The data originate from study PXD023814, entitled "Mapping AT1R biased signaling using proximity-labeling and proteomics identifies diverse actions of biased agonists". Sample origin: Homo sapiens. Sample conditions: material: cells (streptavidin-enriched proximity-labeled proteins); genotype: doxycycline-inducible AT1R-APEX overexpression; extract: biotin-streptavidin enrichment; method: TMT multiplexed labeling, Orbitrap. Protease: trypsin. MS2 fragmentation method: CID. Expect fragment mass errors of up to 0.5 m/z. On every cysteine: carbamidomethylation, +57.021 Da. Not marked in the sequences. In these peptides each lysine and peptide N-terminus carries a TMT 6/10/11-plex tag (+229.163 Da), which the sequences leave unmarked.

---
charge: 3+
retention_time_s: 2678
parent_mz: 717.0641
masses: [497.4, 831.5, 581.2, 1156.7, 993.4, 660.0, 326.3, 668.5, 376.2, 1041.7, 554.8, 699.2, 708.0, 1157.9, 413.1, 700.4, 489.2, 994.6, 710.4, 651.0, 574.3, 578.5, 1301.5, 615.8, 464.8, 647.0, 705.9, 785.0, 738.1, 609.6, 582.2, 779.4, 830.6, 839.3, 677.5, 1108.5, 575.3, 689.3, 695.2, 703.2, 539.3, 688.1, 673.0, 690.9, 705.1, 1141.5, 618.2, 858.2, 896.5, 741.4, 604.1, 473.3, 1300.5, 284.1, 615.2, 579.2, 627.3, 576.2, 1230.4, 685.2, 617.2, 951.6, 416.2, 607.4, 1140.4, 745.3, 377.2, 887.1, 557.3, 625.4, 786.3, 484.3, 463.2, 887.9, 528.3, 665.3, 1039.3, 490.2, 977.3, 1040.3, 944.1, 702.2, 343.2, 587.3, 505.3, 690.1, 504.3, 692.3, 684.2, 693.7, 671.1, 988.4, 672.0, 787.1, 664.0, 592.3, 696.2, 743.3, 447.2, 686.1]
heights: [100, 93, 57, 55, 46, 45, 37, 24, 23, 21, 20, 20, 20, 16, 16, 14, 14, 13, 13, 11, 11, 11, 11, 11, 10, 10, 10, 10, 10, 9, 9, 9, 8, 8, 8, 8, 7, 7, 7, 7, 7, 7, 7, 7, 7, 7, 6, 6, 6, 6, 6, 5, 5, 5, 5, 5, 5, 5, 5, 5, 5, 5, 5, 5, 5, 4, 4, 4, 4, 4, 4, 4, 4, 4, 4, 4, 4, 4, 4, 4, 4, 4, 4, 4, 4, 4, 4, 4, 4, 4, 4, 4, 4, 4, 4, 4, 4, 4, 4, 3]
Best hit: LPVEYPLDPGEEPPIVR [firm]
Mods: only the fixed ones
Calculated mass: 2148.1670 Da
Precursor mass error: +1.6 ppm
Share of listed intensity explained: 52%
Species: Homo sapiens
Observed mass: 2148.170 Da
Order not shown by the fragments: P2-V3, P14-R17
Fragment annotation:
| m/z | ion |
|---|---|
| 343.2 | b1 |
| 464.8 | b6(2+) |
| 484.3 | y4 |
| 497.4 | y9(2+) |
| 539.3 | b3 |
| 554.8 | y10(2+) |
| 581.2 | y5 |
| 582.2 | y5+i |
| 647.0 | b10-H2O(2+) |
| 651.0 | y12-H2O(2+) |
| 660.0 | y12(2+) |
| 668.5 | b4 |
| 710.4 | y6 |
| 741.4 | y13(2+) |
| 785.0 | b12(2+) |
| 831.5 | b5 |
| 839.3 | y7 |
| 896.5 | y8 |
| 993.4 | y9 |
| 994.6 | y9+i |
| 1041.7 | b7 |
| 1108.5 | y10 |
| 1156.7 | b8 |